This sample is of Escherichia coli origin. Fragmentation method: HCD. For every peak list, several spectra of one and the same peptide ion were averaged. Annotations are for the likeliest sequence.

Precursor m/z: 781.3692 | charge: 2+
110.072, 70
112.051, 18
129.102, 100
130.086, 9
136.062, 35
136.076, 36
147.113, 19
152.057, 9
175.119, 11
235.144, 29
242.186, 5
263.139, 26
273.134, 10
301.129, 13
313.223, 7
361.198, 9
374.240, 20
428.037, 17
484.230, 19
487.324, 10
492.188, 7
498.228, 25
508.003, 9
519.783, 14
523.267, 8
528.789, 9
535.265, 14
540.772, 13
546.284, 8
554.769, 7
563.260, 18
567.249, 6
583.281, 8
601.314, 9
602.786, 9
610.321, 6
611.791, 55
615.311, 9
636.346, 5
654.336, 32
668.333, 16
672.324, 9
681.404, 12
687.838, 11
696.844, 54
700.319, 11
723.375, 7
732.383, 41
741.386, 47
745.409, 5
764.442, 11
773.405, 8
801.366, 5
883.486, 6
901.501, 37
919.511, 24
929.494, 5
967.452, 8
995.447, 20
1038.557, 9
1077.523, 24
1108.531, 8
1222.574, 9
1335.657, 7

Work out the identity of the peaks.
mz,ion
147.11,y1 +K
374.24,y4 +GGI
487.32,y5 +I
681.40,y7 +GH
263.14,b2 +VY
563.26,b4 +YH
700.32,b5 +H
129.10,y1-H2O
130.09,y1-NH3
242.19,y2-H2O
764.44,y8-H3PO4
901.50,y9-H3PO4
1038.56,y10-H3PO4
519.78,y10-H3PO4++
601.31,y11-H3PO4++
602.79,b11-H3PO4++
235.14,a2
535.27,a4
672.32,a5
732.38,precursor-H3PO4++
110.07,Imm-H
136.08,Imm-Y

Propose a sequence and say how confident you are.
VYYHHT[Phospho]GHIGGIK
Confidence in the match: 99%

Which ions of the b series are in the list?
b2, b4 and b5.

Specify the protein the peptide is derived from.
Large ribosomal subunit protein uL13 (rplM, P0AA10), residues 73 to 85.

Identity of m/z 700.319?
What appears at m/z 700.319 is b5, namely the first 5 residues (VYYHH), charge 1+.

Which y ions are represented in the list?
y1, y4, y5 and y7.